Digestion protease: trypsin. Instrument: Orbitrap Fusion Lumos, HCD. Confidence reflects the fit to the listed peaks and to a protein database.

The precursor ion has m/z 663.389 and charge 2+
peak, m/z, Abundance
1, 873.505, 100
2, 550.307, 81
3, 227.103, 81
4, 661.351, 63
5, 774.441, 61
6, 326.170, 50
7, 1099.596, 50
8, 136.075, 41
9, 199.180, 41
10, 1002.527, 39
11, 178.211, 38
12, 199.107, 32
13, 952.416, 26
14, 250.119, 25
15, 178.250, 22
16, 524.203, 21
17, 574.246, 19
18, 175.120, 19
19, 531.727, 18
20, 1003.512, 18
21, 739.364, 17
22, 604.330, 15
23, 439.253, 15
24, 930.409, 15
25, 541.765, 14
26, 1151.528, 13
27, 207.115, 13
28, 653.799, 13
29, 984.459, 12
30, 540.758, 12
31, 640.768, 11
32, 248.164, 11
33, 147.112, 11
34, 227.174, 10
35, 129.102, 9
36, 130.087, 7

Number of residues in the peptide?
It contains 12 residues.

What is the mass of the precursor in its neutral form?
The value is 1324.763 Da, the product of (m/z − 1.00728) and 2.

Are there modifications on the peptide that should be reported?
Nope.

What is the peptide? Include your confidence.
- LIPEVIGNEITK | confident, 99%

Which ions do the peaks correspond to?
y8 873.505
y10(2+) 550.307
internal-PE 227.103
y6 661.351
y7 774.441
internal-PEV 326.170
y10 1099.596
a2 199.180
y9 1002.527
internal-PE-28 199.107
y5 604.330
internal-IPEV 439.253
y2 248.164
y1 147.112
b2 227.174
y1-18 129.102
y1-17 130.087

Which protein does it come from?
Uncharacterized protein (I4F81_004530, A0ACC3BW64, Pyropia yezoensis), residues 168 to 179.

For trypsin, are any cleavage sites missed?
Missed sites: 0.

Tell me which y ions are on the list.
y1, y2, y5, y6, y7, y8, y9 and y10.

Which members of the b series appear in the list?
b2.